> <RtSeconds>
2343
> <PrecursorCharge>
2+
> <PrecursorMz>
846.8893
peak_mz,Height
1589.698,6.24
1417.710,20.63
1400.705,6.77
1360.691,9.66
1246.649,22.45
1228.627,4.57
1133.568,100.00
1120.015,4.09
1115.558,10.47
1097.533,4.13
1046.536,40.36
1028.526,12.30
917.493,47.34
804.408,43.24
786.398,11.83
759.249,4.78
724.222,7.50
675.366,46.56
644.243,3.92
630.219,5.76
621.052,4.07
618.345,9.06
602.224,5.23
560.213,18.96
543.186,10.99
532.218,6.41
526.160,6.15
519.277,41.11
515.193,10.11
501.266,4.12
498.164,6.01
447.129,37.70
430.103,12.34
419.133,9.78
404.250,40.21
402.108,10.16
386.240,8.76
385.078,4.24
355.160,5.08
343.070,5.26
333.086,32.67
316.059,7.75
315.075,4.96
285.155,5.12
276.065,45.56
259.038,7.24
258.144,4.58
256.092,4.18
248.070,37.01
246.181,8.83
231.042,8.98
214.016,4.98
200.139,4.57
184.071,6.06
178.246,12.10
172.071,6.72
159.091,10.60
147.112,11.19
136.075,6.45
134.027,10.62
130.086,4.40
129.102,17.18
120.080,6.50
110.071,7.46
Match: N(deam)C(cam)GNLSEIEGVDGTVK
How sure: high
Mods: deamidation on N1 and carbamidomethylation on C2; Molecular formula: C68H113N19O29S; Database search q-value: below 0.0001; Measured neutral mass: 1691.764 Da; Stretches of unproven order: N1-C2, G13-T14
Fragment ions: 129.102 -> y1-H2O | 130.086 -> y1-NH3 | 147.112 -> y1 | 172.071 -> internal GN | 246.181 -> y2 | 248.070 -> a2 | 258.144 -> internal GTV | 259.038 -> b2-NH3 | 276.065 -> b2 | 285.155 -> internal GNL | 315.075 -> b3-H2O | 316.059 -> b3-NH3 | 333.086 -> b3 | 386.240 -> y4-H2O | 404.250 -> y4 | 419.133 -> a4 | 430.103 -> b4-NH3 | 447.129 -> b4 | 501.266 -> y5-H2O | 519.277 -> y5 | 532.218 -> a5 | 543.186 -> b5-NH3 | 560.213 -> b5 | 618.345 -> y6 | 630.219 -> b6-NH3 | 675.366 -> y7 | 786.398 -> y8-H2O | 804.408 -> y8 | 917.493 -> y9 | 1028.526 -> y10-H2O | 1046.536 -> y10 | 1115.558 -> y11-H2O | 1133.568 -> y11 | 1246.649 -> y12 | 1360.691 -> y13 | 1417.710 -> y14

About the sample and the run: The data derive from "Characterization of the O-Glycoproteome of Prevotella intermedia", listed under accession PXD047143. Origin (species): Prevotella intermedia ATCC 25611 = DSM 20706. The proteins were cleaved with trypsin. Spectrometer: Orbitrap Fusion Lumos.